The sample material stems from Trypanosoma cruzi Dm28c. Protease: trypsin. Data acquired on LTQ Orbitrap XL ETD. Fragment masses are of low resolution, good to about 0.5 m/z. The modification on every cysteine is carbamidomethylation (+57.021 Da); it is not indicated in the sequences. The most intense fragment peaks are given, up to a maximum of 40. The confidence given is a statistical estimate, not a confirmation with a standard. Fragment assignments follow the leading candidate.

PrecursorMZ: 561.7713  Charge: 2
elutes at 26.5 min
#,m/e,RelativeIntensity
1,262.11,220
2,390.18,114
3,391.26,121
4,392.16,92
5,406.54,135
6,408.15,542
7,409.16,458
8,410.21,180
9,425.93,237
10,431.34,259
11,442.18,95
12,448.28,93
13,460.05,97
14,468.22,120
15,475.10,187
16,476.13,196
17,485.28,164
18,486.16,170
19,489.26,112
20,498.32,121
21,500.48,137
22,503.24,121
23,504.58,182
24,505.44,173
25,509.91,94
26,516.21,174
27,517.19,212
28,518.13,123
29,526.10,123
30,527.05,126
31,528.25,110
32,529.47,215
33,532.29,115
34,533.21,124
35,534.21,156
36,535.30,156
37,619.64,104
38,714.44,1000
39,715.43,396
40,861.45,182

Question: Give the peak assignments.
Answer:
489.26: y4
714.44: y6
861.45: y7
431.34: y7^2+
262.11: b2
391.26: b3-18
715.43: y6 isotope

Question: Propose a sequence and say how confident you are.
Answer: NFM[Oxidation]PQTVNR
Assignment confidence: 0.99
Runners-up: n/a

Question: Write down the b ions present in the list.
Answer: b2.

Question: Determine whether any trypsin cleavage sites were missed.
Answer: Missed sites: 0.

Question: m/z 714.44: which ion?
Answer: m/z 714.44 is identified as y6, representing the last 6 residues (PQTVNR), charge 1+.